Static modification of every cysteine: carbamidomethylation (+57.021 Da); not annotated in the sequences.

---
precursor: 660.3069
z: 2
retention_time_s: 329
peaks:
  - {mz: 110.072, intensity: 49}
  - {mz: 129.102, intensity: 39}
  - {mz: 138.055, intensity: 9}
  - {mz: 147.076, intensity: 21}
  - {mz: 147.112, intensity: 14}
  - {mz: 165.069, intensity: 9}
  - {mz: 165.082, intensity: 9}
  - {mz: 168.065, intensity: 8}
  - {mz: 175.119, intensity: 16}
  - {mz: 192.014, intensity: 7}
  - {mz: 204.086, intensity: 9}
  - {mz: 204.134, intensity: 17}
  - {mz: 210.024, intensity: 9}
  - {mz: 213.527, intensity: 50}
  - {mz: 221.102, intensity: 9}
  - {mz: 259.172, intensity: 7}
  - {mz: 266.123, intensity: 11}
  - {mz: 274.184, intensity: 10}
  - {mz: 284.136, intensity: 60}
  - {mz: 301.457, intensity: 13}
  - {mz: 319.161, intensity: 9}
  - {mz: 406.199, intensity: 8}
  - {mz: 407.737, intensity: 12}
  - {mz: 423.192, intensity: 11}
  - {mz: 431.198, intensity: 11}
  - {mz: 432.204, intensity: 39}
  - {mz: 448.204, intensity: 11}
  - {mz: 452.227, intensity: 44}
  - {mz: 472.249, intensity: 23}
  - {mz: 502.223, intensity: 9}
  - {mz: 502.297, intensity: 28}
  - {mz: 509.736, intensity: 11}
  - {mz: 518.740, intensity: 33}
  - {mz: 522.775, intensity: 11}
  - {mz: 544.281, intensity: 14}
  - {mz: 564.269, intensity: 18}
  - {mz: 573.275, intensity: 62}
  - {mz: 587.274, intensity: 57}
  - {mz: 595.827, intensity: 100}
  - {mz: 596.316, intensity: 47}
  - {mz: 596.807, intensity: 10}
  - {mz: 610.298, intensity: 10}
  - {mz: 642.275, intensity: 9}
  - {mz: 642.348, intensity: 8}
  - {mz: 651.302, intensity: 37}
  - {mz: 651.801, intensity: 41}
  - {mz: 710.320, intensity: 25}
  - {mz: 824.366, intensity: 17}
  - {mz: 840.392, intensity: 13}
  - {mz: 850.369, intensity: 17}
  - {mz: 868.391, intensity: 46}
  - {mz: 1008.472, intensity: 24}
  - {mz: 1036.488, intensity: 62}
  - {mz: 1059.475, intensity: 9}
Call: SREEAHGTPAHQ (tentative, 60%)
Neutral mass: 1318.599 Da
What each peak is:
- 1036.488: b10
- 284.136: y2
- 587.274: b11^2
- 110.072: imm H
- 868.391: b8
- 452.227: y4
- 651.801: p-17^2
- 651.302: p-18^2
- 518.740: b10^2
- 710.320: b6
- 147.076: y1
- 850.369: b8-18
- 840.392: a8
- 509.736: b10-18^2
- 266.123: y2-18
- 610.298: y6
- 502.223: b4

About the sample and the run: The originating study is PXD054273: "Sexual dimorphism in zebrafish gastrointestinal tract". The specimen is from Danio rerio. The sample: material: gastrointestinal tract. Proteins were cut into peptides with trypsin. Instrument: Q Exactive HF; fragmentation: HCD.